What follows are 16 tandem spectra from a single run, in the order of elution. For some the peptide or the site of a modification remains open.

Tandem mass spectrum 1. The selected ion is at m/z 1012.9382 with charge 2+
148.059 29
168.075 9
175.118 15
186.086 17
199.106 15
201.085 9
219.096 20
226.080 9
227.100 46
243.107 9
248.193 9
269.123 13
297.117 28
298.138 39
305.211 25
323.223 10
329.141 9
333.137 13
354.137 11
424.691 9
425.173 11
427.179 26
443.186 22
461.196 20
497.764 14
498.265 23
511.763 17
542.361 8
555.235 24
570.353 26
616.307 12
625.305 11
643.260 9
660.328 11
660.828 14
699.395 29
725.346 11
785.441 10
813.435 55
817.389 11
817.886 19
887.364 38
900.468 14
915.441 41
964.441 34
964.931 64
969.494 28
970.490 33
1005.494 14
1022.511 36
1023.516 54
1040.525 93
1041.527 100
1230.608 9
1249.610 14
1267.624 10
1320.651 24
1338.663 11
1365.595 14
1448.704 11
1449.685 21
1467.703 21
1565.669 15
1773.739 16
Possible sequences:
1) [TMTpro]-PPAENSS[Phospho]APEAEQGGAE - near certain
Elemental formula: C74[13C]7H127N20[15N]2O36P
Share of listed intensity explained: 49%
Backbone bonds with an ion: 9 of 16
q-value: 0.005
Observed mass: 2023.862 Da
Ions assigned:
mz,ion
1041.527,b8-H3PO4 M+1
1040.525,b8-H3PO4
813.435,b5
298.138,int(PAE)
887.364,y9
970.490,b7-H3PO4 M+1
699.395,b4
148.059,y1
969.494,b7-H3PO4
427.179,int(PEAE)
570.353,b3
305.211,tag ion
555.235,int(PEAEQ)
443.186,y5-H2O
219.096,y2
461.196,y5
186.086,int(GGA)
900.468,b6
333.137,y4
785.441,a5
643.260,y7-H2O
329.141,int(AEQ)
243.107,int(QGG)
201.085,y2-H2O
542.361,a3

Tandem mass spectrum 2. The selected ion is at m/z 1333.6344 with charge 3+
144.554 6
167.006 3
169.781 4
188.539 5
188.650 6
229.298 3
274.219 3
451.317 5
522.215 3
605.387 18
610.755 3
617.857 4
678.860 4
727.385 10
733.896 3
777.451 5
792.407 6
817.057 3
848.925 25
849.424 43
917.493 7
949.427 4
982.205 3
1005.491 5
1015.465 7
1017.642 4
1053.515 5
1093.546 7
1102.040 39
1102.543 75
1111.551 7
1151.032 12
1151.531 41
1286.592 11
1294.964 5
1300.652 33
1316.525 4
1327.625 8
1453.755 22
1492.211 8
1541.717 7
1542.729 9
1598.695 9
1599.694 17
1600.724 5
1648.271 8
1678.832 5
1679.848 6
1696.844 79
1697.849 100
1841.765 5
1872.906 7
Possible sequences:
1) [TMTpro]-ASASRPQPAPADGADPPPAEEPEARPDGEGS[Phospho]PGK[TMTpro] at M+2 - toss-up
Observed mass: 3997.881 Da (M+2 peak)
Ions assigned:
mz,ion
1697.849,b15 M+1
1696.844,b15
1102.543,y19-H3PO4 2+ M+1
849.424,b15 2+ M+1
1151.531,y19 2+ M+1
1102.040,y19-H3PO4 2+
848.925,b15 2+
1453.755,b12
605.387,y3
1151.032,y19 2+
727.385,b12 2+
1015.465,y7
917.493,y7-H3PO4
1679.848,b15-H2O M+1
777.451,b5
451.317,y1
1053.515,y18-H3PO4 2+
1678.832,b15-H2O
678.860,y11-H3PO4 2+

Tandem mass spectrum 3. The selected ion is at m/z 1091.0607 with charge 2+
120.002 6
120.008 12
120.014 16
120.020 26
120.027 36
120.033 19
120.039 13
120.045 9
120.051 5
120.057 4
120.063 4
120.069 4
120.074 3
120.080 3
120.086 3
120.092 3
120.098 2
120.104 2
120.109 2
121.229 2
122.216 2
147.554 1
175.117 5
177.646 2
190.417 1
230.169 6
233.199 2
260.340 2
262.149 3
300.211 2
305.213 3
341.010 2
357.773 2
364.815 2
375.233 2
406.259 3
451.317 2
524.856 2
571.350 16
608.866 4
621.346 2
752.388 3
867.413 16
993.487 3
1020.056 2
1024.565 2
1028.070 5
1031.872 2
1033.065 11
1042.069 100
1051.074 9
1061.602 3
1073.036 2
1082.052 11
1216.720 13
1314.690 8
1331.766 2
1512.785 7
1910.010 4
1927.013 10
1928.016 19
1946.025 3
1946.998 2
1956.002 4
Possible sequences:
1) [TMTpro]-TNTMN[Deamidated]GS[Phospho]K[TMTpro]SPVISR - very likely
Elemental formula: C76[13C]14H156N21[15N]4O32PS
Share of listed intensity explained: 41%
Backbone bonds with an ion: 8 of 13
Observed mass: 2180.107 Da
Ions assigned:
mz,ion
1042.069,precursor-H3PO4 2+
571.350,y5
867.413,b5
1216.720,y9-H3PO4
1082.052,precursor-H2O 2+
1314.690,y9
1512.785,b9-H3PO4
175.117,y1
608.866,y9-H3PO4 2+
305.213,tag ion
262.149,y2
752.388,b4
406.259,b1
621.346,b3
375.233,y3

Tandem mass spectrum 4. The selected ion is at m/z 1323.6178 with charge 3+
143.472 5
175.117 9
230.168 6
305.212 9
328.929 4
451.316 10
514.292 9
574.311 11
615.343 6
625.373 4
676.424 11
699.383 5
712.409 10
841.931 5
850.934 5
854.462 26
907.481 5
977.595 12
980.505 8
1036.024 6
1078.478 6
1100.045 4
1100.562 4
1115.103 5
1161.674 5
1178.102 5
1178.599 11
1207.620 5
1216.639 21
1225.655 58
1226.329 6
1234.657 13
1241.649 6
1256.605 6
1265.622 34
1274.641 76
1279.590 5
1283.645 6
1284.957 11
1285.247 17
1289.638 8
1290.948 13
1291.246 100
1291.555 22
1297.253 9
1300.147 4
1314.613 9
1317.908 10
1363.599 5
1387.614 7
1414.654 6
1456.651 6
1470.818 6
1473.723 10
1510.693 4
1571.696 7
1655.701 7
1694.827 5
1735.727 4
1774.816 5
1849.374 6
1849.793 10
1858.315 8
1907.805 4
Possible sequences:
1) [TMTpro]-SK[TMTpro]ENMAQESSIQEQGVTSNTS[Phospho]DSESSSK[TMTpro] at M+1 - long shot
2) [TMTpro]-SK[TMTpro]ENMAQESSIQEQGVTSNTSDS[Phospho]ESSSK[TMTpro] at M+1 - long shot
3) [TMTpro]-SK[TMTpro]ENMAQESSIQEQGVTS[Phospho]NTSDSESSSK[TMTpro] at M+1 - long shot
4) [TMTpro]-SK[TMTpro]ENMAQESSIQEQGVTSNT[Phospho]SDSESSSK[TMTpro] at M+1 - long shot
The peaks do not settle the modification site.
Observed mass: 3967.832 Da (M+1 peak)
Ions assigned for the leading candidate:
mz,ion
1178.599,b16 2+ M+1
712.409,y4
451.316,y1
305.212,tag ion
1414.654,y11-H3PO4
1036.024,b13 2+
850.934,b10 2+
841.931,b10-H2O 2+
907.481,b11 2+
1178.102,b16 2+
699.383,b7 2+
1100.045,b14 2+
625.373,y3

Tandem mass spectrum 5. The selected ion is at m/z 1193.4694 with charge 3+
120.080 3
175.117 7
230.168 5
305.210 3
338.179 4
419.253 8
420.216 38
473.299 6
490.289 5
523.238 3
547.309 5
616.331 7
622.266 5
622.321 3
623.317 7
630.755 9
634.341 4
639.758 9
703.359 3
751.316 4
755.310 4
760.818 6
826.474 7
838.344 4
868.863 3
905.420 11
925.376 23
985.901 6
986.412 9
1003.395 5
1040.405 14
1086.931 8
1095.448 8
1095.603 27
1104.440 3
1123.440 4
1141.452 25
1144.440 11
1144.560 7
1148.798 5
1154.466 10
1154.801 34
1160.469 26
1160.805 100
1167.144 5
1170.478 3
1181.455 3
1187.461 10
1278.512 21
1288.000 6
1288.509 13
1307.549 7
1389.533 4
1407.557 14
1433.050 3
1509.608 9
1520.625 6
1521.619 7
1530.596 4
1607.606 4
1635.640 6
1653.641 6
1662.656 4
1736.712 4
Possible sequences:
1) [TMTpro]-NAGSS[Phospho]SDGTEDSDFSTDLEHTDSSESDGTSR at M+1 - toss-up
2) [TMTpro]-NAGSSS[Phospho]DGTEDSDFSTDLEHTDSSESDGTSR at M+1 - long shot
3) [TMTpro]-NAGS[Phospho]SSDGTEDSDFSTDLEHTDSSESDGTSR at M+1 - long shot
The peaks do not settle the modification site.
Observed mass: 3577.386 Da (M+1 peak)
Ions assigned for the leading candidate:
mz,ion
1160.805,precursor-H3PO4 3+ M+1
420.216,y4
1160.469,precursor-H3PO4 3+
1141.452,y11
925.376,y9
1278.512,y12
1407.557,y13
1040.405,y10
1288.509,y24 2+ M+1
905.420,b7-H3PO4
1144.440,y21 2+
1187.461,precursor-NH3 3+
1509.608,b13-H3PO4
630.755,y12-H2O 2+
639.758,y12 2+
419.253,b1
1086.931,y20 2+
175.117,y1
1307.549,b11-H3PO4
616.331,b4-H2O
1521.619,y14 M+1
1520.625,y14
760.818,y14 2+
1635.640,y15
1288.000,y24 2+
985.901,y18 2+
547.309,b3
1003.395,b7
490.289,b2
622.266,y6
634.341,b4
751.316,y7
1389.533,y13-H2O
1736.712,y16
1607.606,b13
1530.596,b27-H3PO4 2+
838.344,y8
1123.440,y11-H2O
120.080,Imm-F
703.359,b5-H3PO4
305.210,tag ion
868.863,y16 2+

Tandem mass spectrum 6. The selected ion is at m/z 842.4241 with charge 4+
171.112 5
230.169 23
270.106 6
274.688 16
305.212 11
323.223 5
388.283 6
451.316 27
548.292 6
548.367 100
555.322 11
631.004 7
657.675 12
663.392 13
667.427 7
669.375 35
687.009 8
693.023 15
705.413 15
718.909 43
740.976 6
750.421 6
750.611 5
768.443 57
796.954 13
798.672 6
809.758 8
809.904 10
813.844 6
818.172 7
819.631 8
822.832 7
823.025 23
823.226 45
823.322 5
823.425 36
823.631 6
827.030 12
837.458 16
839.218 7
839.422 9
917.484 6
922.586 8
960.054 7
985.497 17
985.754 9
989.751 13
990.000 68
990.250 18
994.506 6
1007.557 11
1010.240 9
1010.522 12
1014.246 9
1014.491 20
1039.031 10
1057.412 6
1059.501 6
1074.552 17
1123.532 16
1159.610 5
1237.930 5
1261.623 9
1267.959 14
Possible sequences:
1) [TMTpro]-QK[TMTpro]EDVEVVGGS[Phospho]DGEGAIGLSSDPK[TMTpro] at M+1 - near certain
Elemental formula: C122[13C]21H237N30[15N]6O53P
Share of listed intensity explained: 46%
Backbone bonds with an ion: 13 of 23
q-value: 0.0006
Source protein: Anaphase-promoting complex subunit CDC26 (CDC26, Q8NHZ8)
Observed mass: 3365.667 Da (M+1 peak)
Ions assigned:
mz,ion
548.367,y2
768.443,b8 2+
718.909,b7 2+
669.375,b6 2+
451.316,y1
1074.552,b16-H3PO4 2+
1123.532,b16 2+
274.688,y2 2+
837.458,y5
796.954,b9 2+
663.392,y3
1010.522,b14-H3PO4 2+
305.212,tag ion
555.322,b4 2+
1007.557,y7
1039.031,b15-H3PO4 2+
809.904,y14-H3PO4 2+
750.421,y4
1059.501,b14 2+
917.484,b12-H3PO4 2+
171.112,int(IG)
1159.610,b18-H3PO4 2+

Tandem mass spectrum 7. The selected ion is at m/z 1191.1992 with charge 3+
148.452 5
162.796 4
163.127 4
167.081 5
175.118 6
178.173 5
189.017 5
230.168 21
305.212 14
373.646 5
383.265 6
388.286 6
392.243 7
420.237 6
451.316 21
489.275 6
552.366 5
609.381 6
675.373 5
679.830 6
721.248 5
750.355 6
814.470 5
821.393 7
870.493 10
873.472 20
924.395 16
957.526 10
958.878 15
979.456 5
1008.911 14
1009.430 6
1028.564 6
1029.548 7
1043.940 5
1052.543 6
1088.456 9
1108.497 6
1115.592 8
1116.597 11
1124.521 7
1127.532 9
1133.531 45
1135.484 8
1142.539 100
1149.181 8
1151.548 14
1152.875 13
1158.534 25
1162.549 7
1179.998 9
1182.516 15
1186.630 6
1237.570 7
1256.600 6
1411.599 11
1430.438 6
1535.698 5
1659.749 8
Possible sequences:
1) [TMTpro]-DSQDASAEQS[Phospho]DHDDEVASLASASGGFGTK[TMTpro] at M+1 - very likely
Elemental formula: C131[13C]14H227N36[15N]4O62P
Share of listed intensity explained: 24%
Backbone bonds with an ion: 13 of 28
Source protein: Enhancer of mRNA-decapping protein 4 (EDC4, Q6P2E9)
Observed mass: 3570.576 Da (M+1 peak)
Ions assigned:
mz,ion
451.316,y1
958.878,b15-H3PO4 2+
305.212,tag ion
1116.597,y9 M+1
870.493,y6
957.526,y7
1115.592,y9
821.393,b5
392.243,a1
750.355,b4
1108.497,b8
420.237,b1
609.381,y3
1186.630,y10
1028.564,y8
552.366,y2
1043.940,b17-H3PO4 2+
979.456,b7

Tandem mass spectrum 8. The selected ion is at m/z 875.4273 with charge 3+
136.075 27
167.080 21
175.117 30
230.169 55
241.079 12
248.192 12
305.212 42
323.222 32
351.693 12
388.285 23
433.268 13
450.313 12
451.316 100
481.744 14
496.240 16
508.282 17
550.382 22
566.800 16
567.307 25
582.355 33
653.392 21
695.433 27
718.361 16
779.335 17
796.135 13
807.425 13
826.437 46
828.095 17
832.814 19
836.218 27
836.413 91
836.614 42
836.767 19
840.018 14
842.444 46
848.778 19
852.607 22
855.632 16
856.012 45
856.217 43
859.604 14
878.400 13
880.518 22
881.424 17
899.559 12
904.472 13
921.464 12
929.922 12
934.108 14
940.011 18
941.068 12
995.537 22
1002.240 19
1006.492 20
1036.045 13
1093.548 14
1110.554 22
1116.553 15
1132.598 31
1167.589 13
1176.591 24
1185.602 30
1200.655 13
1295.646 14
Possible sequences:
1) [TMTpro]-TS[Phospho]QDYQALTVHDNLAMK[TMTpro] at M+1 - toss-up
2) [TMTpro]-TS[Phospho]QDYQ[Deamidated]ALTVHDNLAMK[TMTpro] - long shot
3) [TMTpro]-T[Phospho]SQDYQALTVHDNLAMK[TMTpro] at M+1 - long shot
Source protein: Condensin complex subunit 3 (NCAPG, Q9BPX3)
Observed mass: 2623.260 Da (M+1 peak)
Ions assigned for the leading candidate:
mz,ion
451.316,y1
842.444,precursor-H3PO4 3+
305.212,tag ion
582.355,y2
1132.598,y7
136.075,Imm-Y
995.537,y6
880.518,y5
653.392,y3
881.424,b5-H3PO4
718.361,b4-H3PO4
566.800,y7 2+
904.472,y13 2+

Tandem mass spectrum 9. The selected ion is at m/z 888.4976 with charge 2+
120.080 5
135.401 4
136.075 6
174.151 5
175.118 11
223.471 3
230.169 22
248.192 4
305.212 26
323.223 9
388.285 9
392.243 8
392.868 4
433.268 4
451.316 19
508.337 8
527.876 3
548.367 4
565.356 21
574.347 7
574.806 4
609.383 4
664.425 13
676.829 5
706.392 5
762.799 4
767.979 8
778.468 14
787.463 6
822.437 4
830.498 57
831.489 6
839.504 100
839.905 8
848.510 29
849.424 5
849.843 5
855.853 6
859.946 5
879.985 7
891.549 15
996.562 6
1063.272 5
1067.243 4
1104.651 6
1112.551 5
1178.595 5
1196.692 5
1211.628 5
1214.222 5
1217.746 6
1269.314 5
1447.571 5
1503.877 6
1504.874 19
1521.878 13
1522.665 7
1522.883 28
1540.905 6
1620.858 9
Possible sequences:
1) [TMTpro]-SS[Phospho]LNVLNVGGK[TMTpro] - near certain
Elemental formula: C62[13C]14H133N16[15N]4O25P
Share of listed intensity explained: 42%
Backbone bonds with an ion: 9 of 10
Observed mass: 1774.981 Da
Ions assigned:
mz,ion
839.504,precursor-H3PO4 2+
305.212,tag ion
565.356,y3
451.316,y1
891.549,y6
778.468,y5
664.425,y4
508.337,y2
392.243,b1
574.347,b3-H3PO4
879.985,precursor-NH3 2+
1104.651,y8
787.463,b5-H3PO4
1217.746,y9
1112.551,b7
1211.628,b8
609.383,y9 2+

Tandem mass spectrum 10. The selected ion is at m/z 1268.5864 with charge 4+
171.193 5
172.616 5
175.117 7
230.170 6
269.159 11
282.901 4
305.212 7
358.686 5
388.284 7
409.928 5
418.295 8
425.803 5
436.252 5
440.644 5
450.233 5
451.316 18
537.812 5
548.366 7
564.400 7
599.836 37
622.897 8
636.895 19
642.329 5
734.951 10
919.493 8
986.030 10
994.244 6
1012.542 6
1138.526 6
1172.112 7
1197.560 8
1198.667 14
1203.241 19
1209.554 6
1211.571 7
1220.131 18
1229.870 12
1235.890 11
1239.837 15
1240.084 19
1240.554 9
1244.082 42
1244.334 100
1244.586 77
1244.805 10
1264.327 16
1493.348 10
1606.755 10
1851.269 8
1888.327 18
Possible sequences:
1) [TMTpro]-LK[TMTpro]DLGHPVEEEDELES[Phospho]GDQEDEDDESEDPGK[TMTpro]DLDHI at M+1 - long shot
2) [TMTpro]-LK[TMTpro]DLGHPVEEEDELESGDQEDEDDES[Phospho]EDPGK[TMTpro]DLDHI at M+1 - long shot
The peaks do not settle the modification site.
Observed mass: 5070.316 Da (M+1 peak)
Ions assigned for the leading candidate:
mz,ion
599.836,y8 2+
636.895,b6 2+
1198.667,y8
269.159,y2
986.030,b12 2+
734.951,b8 2+
418.295,b1
305.212,tag ion
425.803,b2 2+

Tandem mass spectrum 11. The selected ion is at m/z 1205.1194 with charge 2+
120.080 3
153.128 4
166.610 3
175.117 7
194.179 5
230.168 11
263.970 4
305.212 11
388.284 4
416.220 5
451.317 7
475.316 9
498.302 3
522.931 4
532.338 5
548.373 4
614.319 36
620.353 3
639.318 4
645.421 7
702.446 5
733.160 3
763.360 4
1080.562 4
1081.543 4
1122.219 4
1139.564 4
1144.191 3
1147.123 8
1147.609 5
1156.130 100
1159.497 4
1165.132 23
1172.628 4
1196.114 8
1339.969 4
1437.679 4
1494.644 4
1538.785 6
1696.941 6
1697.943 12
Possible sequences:
1) [TMTpro]-GLGLGANLTEAQALT[Phospho]PTGPSR at M+1 - very likely
Elemental formula: C94[13C]7H172N27[15N]2O36P
Share of listed intensity explained: 32%
Backbone bonds with an ion: 7 of 20
Source protein: G-patch domain and KOW motifs-containing protein (GPKOW, Q92917)
Observed mass: 2408.224 Da (M+1 peak)
Ions assigned:
mz,ion
614.319,y6
1697.943,b15-H3PO4 M+1
305.212,tag ion
475.316,b2
1196.114,precursor-NH3 2+
175.117,y1
645.421,b4
1696.941,b15-H3PO4
702.446,b5
416.220,y4
532.338,b3
1080.562,y11-H3PO4

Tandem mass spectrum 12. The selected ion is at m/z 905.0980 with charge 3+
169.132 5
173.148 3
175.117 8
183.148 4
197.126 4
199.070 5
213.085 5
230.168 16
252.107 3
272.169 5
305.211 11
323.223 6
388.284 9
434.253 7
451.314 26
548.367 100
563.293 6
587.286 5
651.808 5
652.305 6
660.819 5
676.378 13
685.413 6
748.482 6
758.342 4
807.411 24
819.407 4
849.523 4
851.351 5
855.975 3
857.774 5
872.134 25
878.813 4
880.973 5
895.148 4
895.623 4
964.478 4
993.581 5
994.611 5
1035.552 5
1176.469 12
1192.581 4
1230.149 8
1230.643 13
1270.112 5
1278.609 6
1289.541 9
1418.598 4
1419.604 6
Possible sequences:
1) [TMTpro]-EELMS[Phospho]SDLEETAGSTSIPK[TMTpro] at M+1 - toss-up
2) [TMTpro]-EELMSS[Phospho]DLEETAGSTSIPK[TMTpro] at M+1 - toss-up
The peaks do not settle the modification site.
Source protein: Nucleolar protein 56 (NOP56, O00567)
Observed mass: 2712.272 Da (M+1 peak)
Ions assigned for the leading candidate:
mz,ion
548.367,y2
451.314,y1
807.411,b4
676.378,b3
1176.469,b7
305.211,tag ion
1289.541,b8
434.253,b1
1419.604,b9 M+1
748.482,y4
563.293,b2
993.581,y7
1418.598,b9
849.523,y5

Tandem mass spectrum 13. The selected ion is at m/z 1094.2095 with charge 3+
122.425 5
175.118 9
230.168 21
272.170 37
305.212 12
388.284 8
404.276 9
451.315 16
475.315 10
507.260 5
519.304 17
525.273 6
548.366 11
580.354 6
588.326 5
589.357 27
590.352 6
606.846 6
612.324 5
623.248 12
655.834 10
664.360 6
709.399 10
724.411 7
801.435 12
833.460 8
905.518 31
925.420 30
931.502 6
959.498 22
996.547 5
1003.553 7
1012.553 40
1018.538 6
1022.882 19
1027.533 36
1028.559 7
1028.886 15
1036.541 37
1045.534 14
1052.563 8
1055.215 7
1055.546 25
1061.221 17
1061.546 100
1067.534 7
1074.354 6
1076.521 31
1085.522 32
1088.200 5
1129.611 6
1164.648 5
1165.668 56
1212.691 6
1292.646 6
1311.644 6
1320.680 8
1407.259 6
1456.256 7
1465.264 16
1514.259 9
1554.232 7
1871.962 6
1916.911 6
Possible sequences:
1) [TMTpro]-GLNPDGTPALSTLGGFS[Phospho]PASK[TMTpro]PSS[Phospho]PR at M+1 - likely
2) [TMTpro]-GLNPDGTPALSTLGGFS[Phospho]PASK[TMTpro]PS[Phospho]SPR at M+1 - long shot
The peaks do not settle the modification site.
Observed mass: 3279.607 Da (M+1 peak)
Ions assigned for the leading candidate:
mz,ion
1061.546,precursor-H3PO4 3+ M+1
272.170,y2
589.357,b3
1055.546,y6
959.498,b7
1061.221,precursor-H3PO4 3+
801.435,b5
623.248,y5
305.212,tag ion
475.315,b2
655.834,y9 2+
175.118,y1
1320.680,b21-NH3 2+
1292.646,y9-H2O
1871.962,b17-H3PO4
931.502,a7
606.846,y9-H3PO4 2+
525.273,y5-H3PO4
1212.691,y9-H3PO4
1088.200,precursor-NH3 3+

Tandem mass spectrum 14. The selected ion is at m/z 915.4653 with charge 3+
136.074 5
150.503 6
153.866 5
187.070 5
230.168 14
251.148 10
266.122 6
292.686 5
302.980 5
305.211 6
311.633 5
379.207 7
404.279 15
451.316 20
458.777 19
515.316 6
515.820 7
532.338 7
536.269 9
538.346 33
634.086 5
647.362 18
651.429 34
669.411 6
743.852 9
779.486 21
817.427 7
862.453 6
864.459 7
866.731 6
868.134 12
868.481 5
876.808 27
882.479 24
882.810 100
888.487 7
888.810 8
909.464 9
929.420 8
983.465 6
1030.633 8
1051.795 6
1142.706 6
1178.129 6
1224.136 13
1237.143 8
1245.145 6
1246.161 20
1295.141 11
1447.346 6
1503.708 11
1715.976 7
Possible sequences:
1) [TMTpro]-VQDTS[Phospho]NTGLGEDIIHQLSK[TMTpro] at M+1 - toss-up
2) [TMTpro]-VQDT[Phospho]SNTGLGEDIIHQLSK[TMTpro] at M+1 - long shot
3) [TMTpro]-VQDTSNT[Phospho]GLGEDIIHQLSK[TMTpro] at M+1 - long shot
The peaks do not settle the modification site.
Source protein: WD repeat-containing protein 75 (WDR75, Q8IWA0)
Observed mass: 2743.374 Da (M+1 peak)
Ions assigned for the leading candidate:
mz,ion
882.810,precursor-H3PO4 3+ M+1
651.429,y3
538.346,y2
882.479,precursor-H3PO4 3+
779.486,y4
451.316,y1
458.777,y5 2+
647.362,b3
404.279,b1
1503.708,b12-H3PO4
909.464,precursor-NH3 3+
379.207,int(IHQ)
817.427,b5-H3PO4
515.820,y6 2+ M+1
532.338,b2
305.211,tag ion
1142.706,y7
515.316,y6 2+

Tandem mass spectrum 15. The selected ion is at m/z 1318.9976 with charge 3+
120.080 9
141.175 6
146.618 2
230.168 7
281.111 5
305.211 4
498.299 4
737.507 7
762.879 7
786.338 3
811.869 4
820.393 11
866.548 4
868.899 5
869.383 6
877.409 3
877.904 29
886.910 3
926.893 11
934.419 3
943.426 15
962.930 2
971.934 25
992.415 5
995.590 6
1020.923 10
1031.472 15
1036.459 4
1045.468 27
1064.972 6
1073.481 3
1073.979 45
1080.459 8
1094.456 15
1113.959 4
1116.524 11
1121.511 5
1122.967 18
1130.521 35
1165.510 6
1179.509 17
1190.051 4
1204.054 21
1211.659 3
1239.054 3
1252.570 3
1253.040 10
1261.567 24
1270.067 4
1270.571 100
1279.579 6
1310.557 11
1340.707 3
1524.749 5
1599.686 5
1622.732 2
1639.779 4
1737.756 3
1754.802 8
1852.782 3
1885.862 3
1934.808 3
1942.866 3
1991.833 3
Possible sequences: no peptide assigned
Observed mass: 3953.971 Da

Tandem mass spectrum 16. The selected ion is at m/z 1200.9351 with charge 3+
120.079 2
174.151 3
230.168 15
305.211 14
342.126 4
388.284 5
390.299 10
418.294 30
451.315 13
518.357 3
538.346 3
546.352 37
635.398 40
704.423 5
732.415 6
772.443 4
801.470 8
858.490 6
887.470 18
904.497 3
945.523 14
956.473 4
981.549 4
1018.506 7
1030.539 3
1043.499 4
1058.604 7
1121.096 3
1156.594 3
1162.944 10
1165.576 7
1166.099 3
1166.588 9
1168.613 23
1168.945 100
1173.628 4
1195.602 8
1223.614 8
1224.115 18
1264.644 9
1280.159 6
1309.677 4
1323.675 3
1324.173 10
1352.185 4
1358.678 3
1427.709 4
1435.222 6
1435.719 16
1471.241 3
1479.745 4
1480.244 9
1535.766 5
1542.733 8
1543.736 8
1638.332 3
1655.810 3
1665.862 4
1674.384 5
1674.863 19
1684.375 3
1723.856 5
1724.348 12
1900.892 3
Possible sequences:
1) [TMTpro]-IQPEDMFVC[Carbamidomethyl]DINEK[TMTpro]DISGPS[Phospho]PSK[TMTpro] at M+2 - near certain
Elemental formula: C135[13C]21H252N31[15N]6O52PS2
Share of listed intensity explained: 46%
Backbone bonds with an ion: 13 of 22
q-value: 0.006
Source protein: Methylthioribulose-1-phosphate dehydratase (APIP, Q96GX9)
Observed mass: 3599.783 Da (M+2 peak)
Ions assigned:
mz,ion
635.398,y3
546.352,b2
418.294,b1
1168.613,y16-H3PO4 2+
887.470,b5
945.523,y7-H3PO4
305.211,tag ion
451.315,y1
390.299,a1
1166.588,b7 M+1
1264.644,b8
801.470,y5-H3PO4
1018.506,b6
1058.604,y8-H3PO4
1165.576,b7
858.490,y6-H3PO4
704.423,y4-H3PO4
956.473,y6
1043.499,y7
772.443,b4
342.126,int(PED)
1173.628,y9-H3PO4
981.549,y13-H3PO4 2+
518.357,a2
538.346,y2
1030.539,y13 2+
120.079,Imm-F

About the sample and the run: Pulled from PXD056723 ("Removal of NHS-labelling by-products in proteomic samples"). Organisms in this study: Homo sapiens and Bos taurus. Sample details: strain: Expi293; material: cell line tryptic peptides; treatment: pooled quench conditions; extract: phosphopeptide enriched (Zr IMAC); pooled channels: Tris, hydroxylamine, methylamine quench. Enzymatic digestion was performed using trypsin. Setup: Orbitrap Ascend, HCD.